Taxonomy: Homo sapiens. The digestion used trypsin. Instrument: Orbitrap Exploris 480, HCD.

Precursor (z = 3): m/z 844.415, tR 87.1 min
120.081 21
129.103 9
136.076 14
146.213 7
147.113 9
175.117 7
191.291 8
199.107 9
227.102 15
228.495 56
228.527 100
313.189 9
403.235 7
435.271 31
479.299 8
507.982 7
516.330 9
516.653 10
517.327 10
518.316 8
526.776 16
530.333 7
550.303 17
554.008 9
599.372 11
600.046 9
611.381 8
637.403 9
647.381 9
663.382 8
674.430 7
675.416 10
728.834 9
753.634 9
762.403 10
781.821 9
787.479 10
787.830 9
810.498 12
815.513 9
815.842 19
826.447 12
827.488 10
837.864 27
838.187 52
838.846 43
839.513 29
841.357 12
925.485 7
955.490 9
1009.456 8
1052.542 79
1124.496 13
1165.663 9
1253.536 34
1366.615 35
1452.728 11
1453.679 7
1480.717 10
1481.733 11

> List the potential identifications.
RVFIMDSC(cam)DELIPEYLN(deam)FIR
Confidence in the match: 0.99

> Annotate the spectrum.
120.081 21 b2-17^2
129.103 9 none
136.076 14 imm(Y)
146.213 7 none
147.113 9 none
175.117 7 y1
191.291 8 none
199.107 9 none
227.102 15 none
228.495 56 none
228.527 100 none
313.189 9 none
403.235 7 none
435.271 31 y3
479.299 8 none
507.982 7 none
516.330 9 b4
516.653 10 none
517.327 10 none
518.316 8 none
526.776 16 y8^2
530.333 7 none
550.303 17 y4
554.008 9 none
599.372 11 none
600.046 9 none
611.381 8 none
637.403 9 none
647.381 9 b5
663.382 8 y5
674.430 7 none
675.416 10 none
728.834 9 none
753.634 9 none
762.403 10 b6
781.821 9 none
787.479 10 none
787.830 9 none
810.498 12 none
815.513 9 none
815.842 19 none
826.447 12 y6
827.488 10 none
837.864 27 none
838.187 52 none
838.846 43 none
839.513 29 none
841.357 12 none
925.485 7 none
955.490 9 y7
1009.456 8 b8
1052.542 79 y8
1124.496 13 b9
1165.663 9 none
1253.536 34 b10
1366.615 35 b11
1452.728 11 none
1453.679 7 none
1480.717 10 none
1481.733 11 none

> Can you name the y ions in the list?
y1, y3, y4, y5, y6, y7 and y8.

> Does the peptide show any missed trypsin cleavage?
1 missed, following R1.